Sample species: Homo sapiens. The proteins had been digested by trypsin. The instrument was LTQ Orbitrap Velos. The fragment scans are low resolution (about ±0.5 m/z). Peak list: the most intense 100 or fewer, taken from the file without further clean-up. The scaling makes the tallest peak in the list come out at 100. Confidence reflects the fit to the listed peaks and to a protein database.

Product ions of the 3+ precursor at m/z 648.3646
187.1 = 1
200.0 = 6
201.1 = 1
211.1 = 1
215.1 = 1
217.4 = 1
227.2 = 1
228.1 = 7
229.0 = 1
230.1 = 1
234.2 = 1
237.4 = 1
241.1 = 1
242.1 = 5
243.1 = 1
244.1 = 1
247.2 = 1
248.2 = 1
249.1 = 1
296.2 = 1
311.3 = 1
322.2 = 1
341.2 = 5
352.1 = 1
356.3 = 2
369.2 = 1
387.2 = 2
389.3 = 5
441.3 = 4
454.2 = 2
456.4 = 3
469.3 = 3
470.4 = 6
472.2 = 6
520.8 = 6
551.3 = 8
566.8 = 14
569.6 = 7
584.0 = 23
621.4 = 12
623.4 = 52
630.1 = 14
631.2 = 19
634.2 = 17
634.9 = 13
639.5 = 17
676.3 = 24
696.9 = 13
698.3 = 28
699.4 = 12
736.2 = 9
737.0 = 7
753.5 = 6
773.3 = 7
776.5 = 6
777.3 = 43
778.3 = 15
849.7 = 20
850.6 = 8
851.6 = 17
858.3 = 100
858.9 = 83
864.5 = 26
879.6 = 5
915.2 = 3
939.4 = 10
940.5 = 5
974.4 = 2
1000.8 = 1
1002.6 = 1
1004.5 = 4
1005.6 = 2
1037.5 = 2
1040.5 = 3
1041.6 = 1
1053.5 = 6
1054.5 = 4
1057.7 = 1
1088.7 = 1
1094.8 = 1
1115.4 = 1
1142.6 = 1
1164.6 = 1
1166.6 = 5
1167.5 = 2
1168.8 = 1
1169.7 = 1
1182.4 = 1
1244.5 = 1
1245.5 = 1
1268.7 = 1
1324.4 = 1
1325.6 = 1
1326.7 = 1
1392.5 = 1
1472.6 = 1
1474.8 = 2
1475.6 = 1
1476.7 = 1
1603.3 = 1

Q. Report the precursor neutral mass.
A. 1942.072 Da. Working: subtract the proton mass 1.00728 from the m/z, then multiply by 3.

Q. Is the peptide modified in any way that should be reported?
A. Yes. What should be reported: a heavy SILAC label on R17.

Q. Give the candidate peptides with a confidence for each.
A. NIPLLFLQNITGFMVGR(+10.01)
Confidence: 0.99

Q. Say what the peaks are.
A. a2 200.0; b2 228.1; y2 242.1; y3 341.2; y7++ 389.3; y4-H2O 454.2; b8++ 470.4; y4 472.2; b5 551.3; y10++ 566.8; b10++ 584.0; y11++ 623.4; b11++ 634.2; y6 676.3; y12++ 696.9; b6 698.3; b6 13C 699.4; b13++ 736.2; y13++ 753.5; y7 777.3; y7 13C 778.3; y15-H2O++ 849.7; b15++ 851.6; y15++ 858.3; y16++ 915.2; b8 939.4; b8 13C 940.5; y9 1004.5; y9 13C 1005.6; b9 1053.5; b9 13C 1054.5; b10 1166.6; b10 13C 1167.5

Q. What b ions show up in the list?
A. b2, b5, b6, b8, b9, b10, b11, b13 and b15.

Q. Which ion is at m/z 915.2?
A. You are looking at y16++ at m/z 915.2, which corresponds to the last 16 residues (IPLLFLQNITGFMVGR), charge 2+.

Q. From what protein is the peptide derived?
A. Methylcrotonoyl-CoA carboxylase beta chain, mitochondrial (MCCC2, Q9HCC0), residues 395 to 411.